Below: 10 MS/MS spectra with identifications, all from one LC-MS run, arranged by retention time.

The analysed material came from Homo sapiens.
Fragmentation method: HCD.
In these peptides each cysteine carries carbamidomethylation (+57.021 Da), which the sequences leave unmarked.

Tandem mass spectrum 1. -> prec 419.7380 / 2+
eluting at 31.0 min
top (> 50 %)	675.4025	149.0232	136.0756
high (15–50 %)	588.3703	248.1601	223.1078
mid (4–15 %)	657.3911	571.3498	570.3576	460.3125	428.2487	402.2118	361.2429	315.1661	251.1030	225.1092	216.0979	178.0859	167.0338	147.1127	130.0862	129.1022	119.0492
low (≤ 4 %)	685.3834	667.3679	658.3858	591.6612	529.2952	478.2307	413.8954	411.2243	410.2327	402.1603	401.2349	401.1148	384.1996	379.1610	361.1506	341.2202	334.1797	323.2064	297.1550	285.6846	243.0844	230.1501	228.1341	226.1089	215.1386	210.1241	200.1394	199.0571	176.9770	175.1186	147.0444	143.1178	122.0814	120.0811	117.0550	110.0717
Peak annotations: 129.10 y1-H2O | 130.09 y1-NH3 | 136.08 imm Y | 147.11 y1 | 200.14 int(QV-CO) | 215.14 int(IT) | 216.10 int(SQ) | 223.11 a2 | 228.13 int(QV) | 230.15 y2-H2O | 248.16 y2 | 251.10 b2 | 285.68 y5-H2O²⁺ | 297.16 int(SQV-H2O) | 315.17 int(SQV) | 341.22 int(QVI) | 361.15 b3-H2O | 361.24 y3 | 379.16 b3 | 411.22 prec-NH3²⁺ | 428.25 int(SQVI) | 460.31 y4 | 478.23 b4 | 570.36 y5-H2O | 571.35 y5-NH3 | 588.37 y5 | 657.39 y6-H2O | 675.40 y6
First choice: YSQVITK - 0.99
Calculated mass: 837.4596 Da | Explained intensity: 70% | Observed mass: 837.461 Da | Residues whose order the peaks leave open: none

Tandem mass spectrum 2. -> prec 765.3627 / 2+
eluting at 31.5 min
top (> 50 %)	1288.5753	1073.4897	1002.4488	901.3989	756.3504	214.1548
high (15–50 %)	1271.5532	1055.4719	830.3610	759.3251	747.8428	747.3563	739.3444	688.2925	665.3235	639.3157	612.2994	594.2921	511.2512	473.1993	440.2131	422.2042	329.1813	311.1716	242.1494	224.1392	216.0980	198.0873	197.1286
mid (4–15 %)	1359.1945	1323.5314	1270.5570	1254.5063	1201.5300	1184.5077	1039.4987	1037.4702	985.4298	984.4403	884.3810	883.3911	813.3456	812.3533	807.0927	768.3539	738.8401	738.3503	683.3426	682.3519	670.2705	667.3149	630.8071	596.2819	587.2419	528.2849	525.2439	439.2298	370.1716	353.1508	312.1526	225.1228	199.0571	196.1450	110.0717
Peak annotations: 110.07 imm H | 198.09 int(SQ-H2O) | 214.15 a2 | 216.10 int(SQ) | 224.14 b2-H2O | 225.12 b2-NH3 | 242.15 b2 | 311.17 b3-H2O | 312.15 b3-NH3 | 329.18 b3 | 439.23 b4-H2O | 440.21 b4-NH3 | 473.20 y4 | 511.25 b5-NH3 | 587.24 y5 | 612.30 b6-NH3 | 639.32 b13-H2O²⁺ | 682.35 b7-H2O | 683.34 b7-NH3 | 688.29 y6 | 756.35 prec-H2O²⁺ | 759.33 y7 | 812.35 y8-H2O | 830.36 y8 | 883.39 y9-H2O | 884.38 y9-NH3 | 901.40 y9 | 984.44 y10-H2O | 985.43 y10-NH3 | 1002.45 y10 | 1055.47 y11-H2O | 1073.49 y11 | 1184.51 y12-NH3 | 1270.56 y13-H2O | 1271.55 y13-NH3 | 1288.58 y13
First choice: QLSQATAAATNHTTD - 0.99
Calculated mass: 1528.7118 Da | Explained intensity: 76% | Observed mass: 1528.711 Da | Residues whose order the peaks leave open: Q1-L2, H12-D15

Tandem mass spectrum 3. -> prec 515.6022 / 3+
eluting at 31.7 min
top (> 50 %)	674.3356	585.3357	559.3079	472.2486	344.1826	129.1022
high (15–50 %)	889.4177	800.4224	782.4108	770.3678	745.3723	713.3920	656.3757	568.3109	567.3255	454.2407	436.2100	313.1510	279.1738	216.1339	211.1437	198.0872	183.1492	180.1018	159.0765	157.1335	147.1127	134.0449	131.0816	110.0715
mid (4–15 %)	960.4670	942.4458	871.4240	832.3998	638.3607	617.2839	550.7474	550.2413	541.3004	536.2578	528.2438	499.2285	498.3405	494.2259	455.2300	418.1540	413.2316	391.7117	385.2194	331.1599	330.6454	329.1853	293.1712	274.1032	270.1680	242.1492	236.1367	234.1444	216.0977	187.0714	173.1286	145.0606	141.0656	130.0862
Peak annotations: 131.08 int(SA-CO) | 134.04 y1 | 141.07 int(SA-H2O) | 145.06 int(GS) | 159.08 int(SA) | 183.15 int(PI-CO) | 187.07 int(AD) | 198.09 int(QS-H2O) | 211.14 int(PI) | 216.10 int(QS) | 216.13 int(SK) | 242.15 int(IAG) | 274.10 int(SAD) | 293.17 b5²⁺ | 313.15 int(DSK-H2O) | 331.16 int(DSK) | 344.18 y3 | 385.22 b3 | 391.71 b8-H2O²⁺ | 436.21 y9-H2O²⁺ | 454.24 b4-H2O | 455.23 b4-NH3 | 472.25 b4 | 541.30 y5-H2O | 559.31 y5 | 567.33 b5-H2O | 568.31 b5-NH3 | 585.34 b5 | 638.36 b6-H2O | 656.38 b6 | 674.34 y6 | 713.39 b7 | 745.37 y7 | 782.41 b8-H2O | 800.42 b8 | 832.40 y8 | 871.42 y9-H2O | 889.42 y9 | 942.45 y10-H2O | 960.47 y10
First choice: KQQSIAGSADSKPID - 0.99
Calculated mass: 1543.7842 Da | Explained intensity: 73% | Observed mass: 1543.785 Da | Residues whose order the peaks leave open: K1-Q3, S11-K12, P13-I14

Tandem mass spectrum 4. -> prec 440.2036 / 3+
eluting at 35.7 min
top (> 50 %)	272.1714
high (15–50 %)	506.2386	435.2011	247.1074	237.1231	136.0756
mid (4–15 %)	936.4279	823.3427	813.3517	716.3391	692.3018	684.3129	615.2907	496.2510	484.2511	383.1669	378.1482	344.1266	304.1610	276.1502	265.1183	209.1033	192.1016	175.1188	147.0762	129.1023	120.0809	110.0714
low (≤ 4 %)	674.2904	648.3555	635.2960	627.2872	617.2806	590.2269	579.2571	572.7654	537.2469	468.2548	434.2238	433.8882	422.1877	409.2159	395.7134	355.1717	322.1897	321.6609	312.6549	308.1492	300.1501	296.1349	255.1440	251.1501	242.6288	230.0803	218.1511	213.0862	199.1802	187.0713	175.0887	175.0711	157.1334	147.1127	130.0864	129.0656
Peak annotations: 110.07 imm H | 147.08 a2 | 175.07 b2 | 175.12 y1 | 296.13 int(SAH) | 304.16 y2 | 322.19 int(AHI) | 355.17 a4 | 383.17 b4 | 409.22 int(SAHI) | 435.20 y3 | 468.25 a5 | 496.25 b5 | 506.24 y4 | 537.25 y9²⁺ | 572.77 y10²⁺ | 627.29 b6 | 674.29 y6-H2O | 684.31 b7 | 692.30 y6 | 813.35 b8 | 823.34 y7 | 936.43 y8
First choice: SSAHIMGEAMER - 0.90
Calculated mass: 1317.5806 Da | Explained intensity: 33% | Observed mass: 1317.589 Da | Residues whose order the peaks leave open: none

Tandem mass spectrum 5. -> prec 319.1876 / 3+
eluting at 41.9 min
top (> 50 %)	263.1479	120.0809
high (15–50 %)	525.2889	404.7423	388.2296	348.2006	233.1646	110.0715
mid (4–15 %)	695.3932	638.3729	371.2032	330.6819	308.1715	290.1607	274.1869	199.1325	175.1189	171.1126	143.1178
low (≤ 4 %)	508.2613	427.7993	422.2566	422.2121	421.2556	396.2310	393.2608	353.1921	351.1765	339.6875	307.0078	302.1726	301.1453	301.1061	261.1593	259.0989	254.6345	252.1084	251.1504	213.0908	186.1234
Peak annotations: 110.07 imm H | 120.08 imm F | 143.12 int(LG-CO) | 171.11 int(LG) | 175.12 y1 | 233.16 a2 | 251.15 int(LH) | 252.11 int(HN) | 254.63 y4-NH3²⁺ | 261.16 b2 | 263.15 y4²⁺ | 274.19 y2 | 308.17 int(GLH) | 339.69 y6-NH3²⁺ | 348.20 y6²⁺ | 351.18 int(HNV) | 371.20 y3-NH3 | 388.23 y3 | 396.23 y7-NH3²⁺ | 404.74 y7²⁺ | 421.26 int(LGLH) | 422.21 int(GLHN) | 508.26 y4-NH3 | 525.29 y4 | 638.37 y5 | 695.39 y6
First choice: FLGLHNVR - 0.99
Calculated mass: 954.5399 Da | Explained intensity: 92% | Observed mass: 954.541 Da | Residues whose order the peaks leave open: none

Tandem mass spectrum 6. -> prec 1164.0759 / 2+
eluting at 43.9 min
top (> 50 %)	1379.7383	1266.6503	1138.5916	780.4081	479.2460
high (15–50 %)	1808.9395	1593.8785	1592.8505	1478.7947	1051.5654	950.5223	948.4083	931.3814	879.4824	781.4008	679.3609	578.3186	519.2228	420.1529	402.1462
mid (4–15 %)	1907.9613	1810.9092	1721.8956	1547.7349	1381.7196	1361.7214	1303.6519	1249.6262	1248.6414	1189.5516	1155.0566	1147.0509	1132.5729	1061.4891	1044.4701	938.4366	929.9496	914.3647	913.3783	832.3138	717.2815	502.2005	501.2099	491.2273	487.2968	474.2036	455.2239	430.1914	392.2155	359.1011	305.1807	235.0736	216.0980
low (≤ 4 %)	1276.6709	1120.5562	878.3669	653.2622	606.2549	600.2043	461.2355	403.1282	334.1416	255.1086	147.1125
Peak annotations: 147.11 y1 | 216.10 int(QS) | 235.07 int(SM(+15.99)) | 255.11 b3-H2O | 305.18 y3 | 334.14 int(SM(+15.99)V) | 392.22 y4 | 402.15 b4-H2O | 403.13 b4-NH3 | 420.15 b4 | 430.19 int(VSEN) | 455.22 b5-CH4SO | 461.24 y5-H2O | 479.25 y5 | 491.23 a5 | 501.21 b5-H2O | 502.20 b5-NH3 | 519.22 b5 | 578.32 y6 | 606.25 b6 | 679.36 y7 | 717.28 b7-H2O | 780.41 y8 | 832.31 b8-NH3 | 879.48 y9 | 931.38 b9-NH3 | 948.41 b9 | 950.52 y10 | 1044.47 b10-NH3 | 1051.57 y11 | 1061.49 b10 | 1138.59 y12 | 1155.06 prec-H2O²⁺ | 1189.55 b11 | 1248.64 y13-H2O | 1249.63 y13-NH3 | 1266.65 y13 | 1361.72 y14-H2O | 1379.74 y14 | 1478.79 y15 | 1547.73 b15 | 1592.85 y16 | 1721.90 y17 | 1808.94 y18
First choice: ANSM(+15.99)VSENVIQSTAVTTVSSGTK - 0.99
Calculated mass: 2326.1322 Da | Explained intensity: 86% | Observed mass: 2326.137 Da | Residues whose order the peaks leave open: A1-M4, G21-T22

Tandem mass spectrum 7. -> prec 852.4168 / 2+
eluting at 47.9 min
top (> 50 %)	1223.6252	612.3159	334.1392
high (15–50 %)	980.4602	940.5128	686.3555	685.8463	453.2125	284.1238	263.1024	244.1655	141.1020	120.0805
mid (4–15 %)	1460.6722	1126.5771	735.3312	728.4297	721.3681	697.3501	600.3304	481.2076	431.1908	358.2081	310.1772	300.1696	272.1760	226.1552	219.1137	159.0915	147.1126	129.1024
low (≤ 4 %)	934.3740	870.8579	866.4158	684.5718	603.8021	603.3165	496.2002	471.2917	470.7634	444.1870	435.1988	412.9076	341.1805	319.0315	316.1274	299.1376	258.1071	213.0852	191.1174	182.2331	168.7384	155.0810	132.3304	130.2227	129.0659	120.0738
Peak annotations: 120.08 imm F | 129.10 y1-H2O | 147.11 y1 | 155.08 int(PG) | 191.12 int(AF-CO) | 213.09 int(PD) | 219.11 int(AF) | 226.16 y2-H2O | 244.17 y2 | 263.10 b2 | 284.12 int(PGE) | 316.13 b3-H2O | 334.14 b3 | 341.18 y3-NH3 | 358.21 y3 | 431.19 int(DAFP) | 453.21 a4 | 471.29 y4 | 481.21 b4 | 496.20 int(PGEPD) | 600.33 y5 | 603.32 y11-H2O²⁺ | 603.80 y11-NH3²⁺ | 612.32 y11²⁺ | 685.85 y12²⁺ | 697.35 int(PDKELN) | 721.37 y13²⁺ | 728.43 y6 | 940.51 y8 | 1126.58 y10 | 1223.63 y11 | 1460.67 b13
First choice: FDAFPGEPDKELNPK - 0.99
Calculated mass: 1702.8203 Da | Explained intensity: 82% | Observed mass: 1702.819 Da | Residues whose order the peaks leave open: F1-D2, G6-E7, P8-D9

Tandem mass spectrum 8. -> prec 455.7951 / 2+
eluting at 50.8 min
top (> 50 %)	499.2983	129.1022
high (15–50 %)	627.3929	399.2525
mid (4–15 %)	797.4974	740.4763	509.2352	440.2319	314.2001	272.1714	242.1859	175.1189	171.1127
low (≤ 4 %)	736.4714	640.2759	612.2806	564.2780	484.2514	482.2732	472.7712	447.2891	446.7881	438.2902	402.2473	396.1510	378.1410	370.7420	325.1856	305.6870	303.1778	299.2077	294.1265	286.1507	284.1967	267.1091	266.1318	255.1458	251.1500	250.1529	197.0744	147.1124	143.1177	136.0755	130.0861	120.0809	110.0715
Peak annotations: 143.12 a2 | 171.11 b2 | 175.12 y1 | 242.19 int(IK) | 250.15 y4²⁺ | 284.20 b3 | 286.15 y2-NH3 | 299.21 int(GIK) | 303.18 y2 | 305.69 y5-NH3²⁺ | 314.20 y5²⁺ | 325.19 int(PVQ) | 370.74 y6²⁺ | 399.25 y7²⁺ | 402.25 y3 | 446.79 prec-H2O²⁺ | 482.27 y4-NH3 | 499.30 y4 | 627.39 y5 | 736.47 b7 | 740.48 y6 | 797.50 y7
First choice: LGIKPVQR - 0.99
Calculated mass: 909.5760 Da | Explained intensity: 66% | Observed mass: 909.576 Da | Residues whose order the peaks leave open: none

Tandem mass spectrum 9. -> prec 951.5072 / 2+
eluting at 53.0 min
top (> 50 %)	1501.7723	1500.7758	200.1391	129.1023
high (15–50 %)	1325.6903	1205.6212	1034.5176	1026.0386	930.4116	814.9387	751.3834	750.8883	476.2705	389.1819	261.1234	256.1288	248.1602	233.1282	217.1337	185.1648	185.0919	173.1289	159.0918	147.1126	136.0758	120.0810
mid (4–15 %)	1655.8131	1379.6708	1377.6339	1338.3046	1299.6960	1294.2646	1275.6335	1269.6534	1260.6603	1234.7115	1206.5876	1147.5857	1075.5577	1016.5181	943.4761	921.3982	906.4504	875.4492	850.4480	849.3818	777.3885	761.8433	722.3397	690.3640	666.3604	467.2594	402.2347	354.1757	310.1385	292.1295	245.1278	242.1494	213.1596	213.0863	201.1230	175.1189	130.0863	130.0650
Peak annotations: 129.10 y1-H2O | 130.09 y1-NH3 | 147.11 y1 | 185.09 b2-H2O | 248.16 y2 | 256.13 b3-H2O | 354.18 int(PQQ) | 402.23 b4 | 467.26 int(PQQI) | 476.27 y4 | 666.36 int(PQQIQA) | 722.34 y6 | 750.89 y13²⁺ | 751.38 y13²⁺ M+1 | 814.94 y14²⁺ | 850.45 y15²⁺ | 906.45 y8 | 1016.52 y9-H2O | 1034.52 y9 | 1500.78 y13 | 1501.77 y13 M+1
First choice: TTAKPQQIQALMDEVTK - 0.99
Calculated mass: 1900.9928 Da | Explained intensity: 45% | Observed mass: 1901.000 Da | Residues whose order the peaks leave open: P5-I8, A10-L11, M12-D13, E14-V15

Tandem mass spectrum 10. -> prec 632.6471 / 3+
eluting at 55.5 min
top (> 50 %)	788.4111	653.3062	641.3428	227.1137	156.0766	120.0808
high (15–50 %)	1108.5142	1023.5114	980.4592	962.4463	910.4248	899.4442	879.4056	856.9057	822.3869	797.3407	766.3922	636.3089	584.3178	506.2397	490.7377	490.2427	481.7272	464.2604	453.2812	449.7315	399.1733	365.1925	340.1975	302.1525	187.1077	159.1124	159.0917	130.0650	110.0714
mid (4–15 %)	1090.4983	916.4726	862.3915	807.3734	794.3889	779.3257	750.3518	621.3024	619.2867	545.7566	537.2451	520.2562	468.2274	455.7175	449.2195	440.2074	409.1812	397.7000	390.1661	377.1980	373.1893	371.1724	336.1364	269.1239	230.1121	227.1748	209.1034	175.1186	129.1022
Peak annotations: 110.07 imm H | 120.08 imm F | 156.08 y1 | 159.09 imm W | 209.10 y2-H2O | 227.11 y2 | 227.17 int(LI) | 230.11 int(TQ) | 302.15 int(GML) | 336.14 int(FGM) | 340.20 y3 | 365.19 b3 | 409.18 int(HVGD) | 440.21 b8²⁺ | 449.22 int(FGML) | 453.28 y4 | 464.26 b4 | 481.73 b9-H2O²⁺ | 545.76 b10-H2O²⁺ | 584.32 y5 | 619.29 b6-NH3 | 636.31 b6 | 641.34 y6 | 788.41 y7 | 794.39 a7 | 822.39 b7 | 879.41 b8 | 899.44 y8-NH3 | 916.47 y8 | 962.45 b9-H2O | 980.46 b9 | 1090.50 b10-H2O | 1108.51 b10
First choice: LNHVGDWGTQFGMLIAH - 0.99
Calculated mass: 1894.9148 Da | Explained intensity: 66% | Observed mass: 1894.919 Da | Residues whose order the peaks leave open: L1-H3, G5-D6